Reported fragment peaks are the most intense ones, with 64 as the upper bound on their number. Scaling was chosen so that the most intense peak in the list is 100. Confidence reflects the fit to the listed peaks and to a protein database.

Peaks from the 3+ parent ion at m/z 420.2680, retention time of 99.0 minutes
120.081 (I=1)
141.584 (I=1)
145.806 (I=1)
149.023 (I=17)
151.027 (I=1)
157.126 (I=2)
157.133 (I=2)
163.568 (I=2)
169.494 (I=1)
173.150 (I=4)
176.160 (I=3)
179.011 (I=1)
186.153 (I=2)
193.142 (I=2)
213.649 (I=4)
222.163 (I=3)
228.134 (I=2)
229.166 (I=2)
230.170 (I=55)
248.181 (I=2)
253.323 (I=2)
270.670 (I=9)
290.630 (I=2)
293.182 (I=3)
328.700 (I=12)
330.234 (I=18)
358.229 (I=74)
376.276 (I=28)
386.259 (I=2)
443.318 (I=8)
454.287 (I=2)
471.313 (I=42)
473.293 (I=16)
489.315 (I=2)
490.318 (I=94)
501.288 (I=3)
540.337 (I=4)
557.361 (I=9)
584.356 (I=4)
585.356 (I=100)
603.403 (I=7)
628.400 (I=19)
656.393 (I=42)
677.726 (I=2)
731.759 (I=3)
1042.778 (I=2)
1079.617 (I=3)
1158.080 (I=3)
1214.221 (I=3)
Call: (+229.16)-QLNALNK(+229.16) (confidence 99%)
Molecular formula: C50[13C]8H101N13[15N]2O15
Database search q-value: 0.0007
Precursor neutral mass: 1257.782 Da
Residues whose order the peaks leave open: none
Fragment annotation: 228.134 internal LN, 230.170 tag ion, 330.234 a1, 358.229 b1, 376.276 y1, 443.318 a2, 454.287 b2-NH3, 471.313 b2, 473.293 y2-NH3, 490.318 y2, 557.361 a3, 585.356 b3, 603.403 y3, 628.400 a4, 656.393 b4

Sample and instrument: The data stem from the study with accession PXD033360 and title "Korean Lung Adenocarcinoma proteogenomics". Sampled organism(s): Homo sapiens. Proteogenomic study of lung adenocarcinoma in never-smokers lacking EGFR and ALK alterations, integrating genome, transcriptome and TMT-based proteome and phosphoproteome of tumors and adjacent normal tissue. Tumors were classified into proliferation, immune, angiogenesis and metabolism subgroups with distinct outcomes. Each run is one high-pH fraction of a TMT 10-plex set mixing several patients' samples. Experimental condition: material: lung tissue; clinical group: never-smoker lung adenocarcinoma without EGFR or ALK alteration; extract: tryptic peptides, high-pH reversed-phase fraction, global proteome; fraction: 12. The enzyme used for digestion was trypsin. The mass spectrometer used was Q Exactive, with HCD as the fragmentation method.